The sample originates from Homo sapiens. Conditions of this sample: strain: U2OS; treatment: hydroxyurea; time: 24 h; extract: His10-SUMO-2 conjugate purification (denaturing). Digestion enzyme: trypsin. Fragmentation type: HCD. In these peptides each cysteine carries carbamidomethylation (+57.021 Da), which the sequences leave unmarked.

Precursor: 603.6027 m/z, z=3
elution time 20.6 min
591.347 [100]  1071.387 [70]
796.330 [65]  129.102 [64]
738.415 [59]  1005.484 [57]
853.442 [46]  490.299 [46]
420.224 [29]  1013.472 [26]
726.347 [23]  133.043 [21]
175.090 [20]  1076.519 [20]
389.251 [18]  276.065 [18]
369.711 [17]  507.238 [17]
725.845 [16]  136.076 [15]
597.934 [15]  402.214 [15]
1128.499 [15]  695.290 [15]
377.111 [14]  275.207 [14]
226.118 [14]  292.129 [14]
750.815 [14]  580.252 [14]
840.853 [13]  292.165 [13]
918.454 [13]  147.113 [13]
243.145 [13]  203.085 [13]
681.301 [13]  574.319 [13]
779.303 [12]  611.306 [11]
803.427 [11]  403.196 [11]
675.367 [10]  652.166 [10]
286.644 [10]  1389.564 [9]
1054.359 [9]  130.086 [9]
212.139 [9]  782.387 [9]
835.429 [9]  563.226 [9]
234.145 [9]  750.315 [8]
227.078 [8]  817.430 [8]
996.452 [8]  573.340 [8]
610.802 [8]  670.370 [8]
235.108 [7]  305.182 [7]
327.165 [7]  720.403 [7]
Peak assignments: 147.113 y1 | 275.207 y2 | 389.251 y3 | 490.299 y4 | 591.347 y5 | 738.415 y6 | 369.711 y6^2 | 853.442 y7 | 1013.472 y8 | 507.238 y8^2 | 1128.499 y9 | 695.290 y11^2 | 840.853 y13^2 | 292.165 b2 | 420.224 b3 | 580.252 b4 | 681.301 b5 | 796.330 b6 | 1071.387 b8 | 129.102 y1-18 | 130.086 y1-17 | 573.340 y5-18 | 574.319 y5-17 | 720.403 y6-18 | 835.429 y7-18 | 996.452 y8-17 | 750.315 y12-18^2 | 750.815 y12-17^2 | 402.214 b3-18 | 403.196 b3-17 | 563.226 b4-17 | 779.303 b6-17 | 1054.359 b8-17 | 243.145 internal-NK | 276.065 internal-DC | 292.129 internal-YQ | 377.111 internal-CTD | 133.043 C(cam) immonium | 136.076 Y immonium
Interpretation: KYQCTDCDFTTNKK
Confidence: secure
Chemical formula: C75H117N21O27S2
Precursor error: -0.4 ppm
Bonds covered: 13 of 13
From protein: Zinc finger protein 711 (ZNF711, Q9Y462)
Position in protein: 413-426
Measured neutral mass: 1807.786 Da